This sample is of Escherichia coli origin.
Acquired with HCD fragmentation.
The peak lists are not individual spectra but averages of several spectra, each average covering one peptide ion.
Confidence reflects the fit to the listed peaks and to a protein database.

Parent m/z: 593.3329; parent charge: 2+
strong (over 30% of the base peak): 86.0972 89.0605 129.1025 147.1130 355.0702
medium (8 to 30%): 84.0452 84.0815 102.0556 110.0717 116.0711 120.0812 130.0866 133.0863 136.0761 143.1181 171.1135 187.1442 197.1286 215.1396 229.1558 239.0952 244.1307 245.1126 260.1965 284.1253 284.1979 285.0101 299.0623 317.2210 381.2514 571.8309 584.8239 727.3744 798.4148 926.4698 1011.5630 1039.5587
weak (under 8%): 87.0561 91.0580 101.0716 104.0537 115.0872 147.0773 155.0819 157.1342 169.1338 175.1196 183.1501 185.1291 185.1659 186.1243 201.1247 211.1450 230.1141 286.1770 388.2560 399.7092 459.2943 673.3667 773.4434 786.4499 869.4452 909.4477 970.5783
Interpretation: VR[+43.0058]DALEAAGLK
Confidence in the match: 99%
Could also be: none in contention
Modified residues: carbamylation on R2 | Elemental formula: C50H88N16O17 | Monoisotopic mass: 1184.6513 Da | Intensity explained: 41% | Bonds covered: 5 of 10
Assignments: 84.0452 is Imm-E-H2O, 84.0815 is Imm-K-NH3, 86.0972 is Imm-L/I, 102.0556 is Imm-E, 129.1025 is y1-H2O, 130.0866 is y1-NH3, 147.1130 is y1, 260.1965 is y2, 317.2210 is y3, 388.2560 is y4, 399.7092 is b7 2+, 459.2943 is y5, 584.8239 is precursor-NH3 2+, 727.3744 is b6, 798.4148 is b7, 869.4452 is b8, 909.4477 is b9-NH3, 926.4698 is b9, 1011.5630 is a10, 1039.5587 is b10